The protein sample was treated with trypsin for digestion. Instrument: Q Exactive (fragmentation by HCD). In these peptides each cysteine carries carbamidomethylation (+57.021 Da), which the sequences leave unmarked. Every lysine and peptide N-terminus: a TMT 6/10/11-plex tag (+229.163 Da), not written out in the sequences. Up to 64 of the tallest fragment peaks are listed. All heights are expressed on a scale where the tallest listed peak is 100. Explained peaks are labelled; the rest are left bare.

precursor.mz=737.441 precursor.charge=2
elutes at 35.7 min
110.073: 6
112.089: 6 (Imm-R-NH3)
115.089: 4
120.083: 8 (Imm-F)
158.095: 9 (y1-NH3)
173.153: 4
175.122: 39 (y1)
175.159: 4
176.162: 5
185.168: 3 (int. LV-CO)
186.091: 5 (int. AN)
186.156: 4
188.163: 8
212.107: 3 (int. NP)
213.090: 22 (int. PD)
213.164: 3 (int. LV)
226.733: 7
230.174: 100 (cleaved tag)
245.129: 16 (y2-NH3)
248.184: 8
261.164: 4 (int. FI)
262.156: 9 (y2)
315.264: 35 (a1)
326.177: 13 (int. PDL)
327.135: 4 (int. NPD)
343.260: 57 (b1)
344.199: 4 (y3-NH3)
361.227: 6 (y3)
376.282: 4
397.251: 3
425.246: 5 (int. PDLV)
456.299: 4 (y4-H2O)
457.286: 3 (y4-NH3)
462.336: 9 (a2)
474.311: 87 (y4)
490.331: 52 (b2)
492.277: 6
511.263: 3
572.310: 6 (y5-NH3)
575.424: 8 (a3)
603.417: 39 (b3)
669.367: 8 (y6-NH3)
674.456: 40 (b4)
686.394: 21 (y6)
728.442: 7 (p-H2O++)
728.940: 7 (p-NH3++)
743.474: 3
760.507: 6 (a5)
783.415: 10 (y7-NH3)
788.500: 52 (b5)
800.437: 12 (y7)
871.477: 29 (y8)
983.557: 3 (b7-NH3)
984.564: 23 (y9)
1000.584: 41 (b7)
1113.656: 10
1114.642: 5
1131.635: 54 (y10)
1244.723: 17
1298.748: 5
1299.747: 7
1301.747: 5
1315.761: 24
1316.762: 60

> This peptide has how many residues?
It contains 11 residues.

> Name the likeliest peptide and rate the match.
LFIANPDLVSR 99%

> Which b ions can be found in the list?
b1, b2, b3, b4, b5 and b7.

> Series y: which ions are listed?
y1, y2, y3, y4, y6, y7, y8, y9 and y10.